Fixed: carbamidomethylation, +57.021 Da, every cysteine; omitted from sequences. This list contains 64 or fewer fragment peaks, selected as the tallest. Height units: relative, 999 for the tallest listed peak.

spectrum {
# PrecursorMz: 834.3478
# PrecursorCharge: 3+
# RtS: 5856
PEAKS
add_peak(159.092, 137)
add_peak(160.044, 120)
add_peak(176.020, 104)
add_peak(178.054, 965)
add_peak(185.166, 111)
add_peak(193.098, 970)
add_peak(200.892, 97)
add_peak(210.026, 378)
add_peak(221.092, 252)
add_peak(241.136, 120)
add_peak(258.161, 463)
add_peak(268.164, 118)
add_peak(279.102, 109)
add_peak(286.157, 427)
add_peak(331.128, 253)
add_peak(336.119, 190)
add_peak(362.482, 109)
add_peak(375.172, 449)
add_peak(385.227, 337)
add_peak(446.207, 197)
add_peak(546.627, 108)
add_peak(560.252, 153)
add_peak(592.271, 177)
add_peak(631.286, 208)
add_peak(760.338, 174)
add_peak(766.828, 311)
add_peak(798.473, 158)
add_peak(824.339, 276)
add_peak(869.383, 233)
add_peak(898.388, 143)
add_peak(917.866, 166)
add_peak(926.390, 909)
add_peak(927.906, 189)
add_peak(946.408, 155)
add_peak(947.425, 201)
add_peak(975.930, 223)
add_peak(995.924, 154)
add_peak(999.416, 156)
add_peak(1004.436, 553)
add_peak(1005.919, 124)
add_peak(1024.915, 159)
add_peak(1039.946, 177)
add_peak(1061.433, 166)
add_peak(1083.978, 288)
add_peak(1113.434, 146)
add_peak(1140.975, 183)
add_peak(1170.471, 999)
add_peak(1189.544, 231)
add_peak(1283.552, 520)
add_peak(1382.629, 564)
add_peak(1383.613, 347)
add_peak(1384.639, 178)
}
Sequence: no peptide assigned
Measured neutral mass: 2500.022 Da

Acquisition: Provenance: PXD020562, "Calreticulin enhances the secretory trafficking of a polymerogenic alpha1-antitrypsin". organism=Homo sapiens. The proteins were cleaved with trypsin. Fragmentation type: HCD.